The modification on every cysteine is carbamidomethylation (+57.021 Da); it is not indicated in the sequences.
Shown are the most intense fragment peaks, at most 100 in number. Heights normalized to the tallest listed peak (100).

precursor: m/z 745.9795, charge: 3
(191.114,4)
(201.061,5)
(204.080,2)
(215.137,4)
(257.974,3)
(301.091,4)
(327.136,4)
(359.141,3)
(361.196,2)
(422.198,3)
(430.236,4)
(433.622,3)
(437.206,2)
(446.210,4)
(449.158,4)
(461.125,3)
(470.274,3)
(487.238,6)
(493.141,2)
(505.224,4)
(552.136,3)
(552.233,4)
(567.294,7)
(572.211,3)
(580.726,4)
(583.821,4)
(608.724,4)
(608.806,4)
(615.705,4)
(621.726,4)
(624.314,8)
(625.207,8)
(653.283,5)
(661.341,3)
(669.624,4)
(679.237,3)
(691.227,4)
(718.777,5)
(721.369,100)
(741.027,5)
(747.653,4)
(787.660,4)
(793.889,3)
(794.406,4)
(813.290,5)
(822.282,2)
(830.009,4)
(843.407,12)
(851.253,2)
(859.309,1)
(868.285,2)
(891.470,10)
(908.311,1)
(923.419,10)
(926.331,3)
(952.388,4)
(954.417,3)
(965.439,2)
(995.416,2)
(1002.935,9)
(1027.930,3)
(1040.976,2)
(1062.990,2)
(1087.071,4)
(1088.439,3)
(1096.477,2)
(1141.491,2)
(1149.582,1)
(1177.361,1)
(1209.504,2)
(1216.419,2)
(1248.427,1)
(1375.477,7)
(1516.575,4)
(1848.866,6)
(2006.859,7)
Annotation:
y5 567.294
y6 624.314
y7 721.369
y7++ 361.196
y9 891.470
y17++ 1002.935
b4 552.136
b9 1248.427
b16++ 952.388
b9-H2O++ 615.705
a2 204.080
Best hit: ACCCTFCKCPGIPGPHGTR
ID confidence: strong
Modifications: only the fixed ones | Calculated monoisotopic mass: 2234.9264 Da | Precursor error: -4.4 ppm | Matched intensity: 39% | Backbone bonds with an ion: 8 of 18 | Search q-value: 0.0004

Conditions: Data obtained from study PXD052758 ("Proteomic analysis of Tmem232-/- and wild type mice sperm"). The analysed material came from Mus musculus. The sample: material: sperm from caudal epididymis; time: 8 weeks old; multiplexed genotypes: Tmem232 knockout and wild type. Digested with trypsin. Run on timsTOF Pro. The peak lists were processed by MaxQuant, which moves fragments of known charge to their 1+ m/z.